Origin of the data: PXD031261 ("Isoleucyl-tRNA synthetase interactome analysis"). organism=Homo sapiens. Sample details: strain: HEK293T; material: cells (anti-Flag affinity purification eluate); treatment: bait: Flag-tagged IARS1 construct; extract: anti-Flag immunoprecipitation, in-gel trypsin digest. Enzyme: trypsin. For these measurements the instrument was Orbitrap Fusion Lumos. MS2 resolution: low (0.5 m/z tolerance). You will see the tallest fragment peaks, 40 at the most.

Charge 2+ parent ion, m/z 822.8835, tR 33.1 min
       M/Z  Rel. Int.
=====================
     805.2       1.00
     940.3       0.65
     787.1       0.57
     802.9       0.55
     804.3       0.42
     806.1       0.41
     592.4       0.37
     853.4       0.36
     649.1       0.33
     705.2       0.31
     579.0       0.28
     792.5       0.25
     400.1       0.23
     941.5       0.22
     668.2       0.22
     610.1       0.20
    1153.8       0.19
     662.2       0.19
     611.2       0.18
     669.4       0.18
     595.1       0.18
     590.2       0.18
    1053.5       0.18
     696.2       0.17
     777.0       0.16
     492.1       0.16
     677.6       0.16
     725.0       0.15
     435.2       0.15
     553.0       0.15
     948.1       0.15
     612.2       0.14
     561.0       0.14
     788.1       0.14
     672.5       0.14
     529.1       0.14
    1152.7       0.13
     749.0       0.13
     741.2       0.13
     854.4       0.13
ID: DFTEVLSPNMYNSK (very likely, 90%)
PTMs: none
Chemical formula: C72H109N17O25S
Calculated mass: 1643.7501 Da
Intensity explained: 26%
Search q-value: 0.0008
Observed mass: 1643.752 Da
Fragment annotation: 592.4 = b5, 705.2 = b6, 792.5 = b7, 853.4 = y7, 854.4 = y7 iso1, 940.3 = y8, 941.5 = y8 iso1, 1053.5 = y9, 1152.7 = y10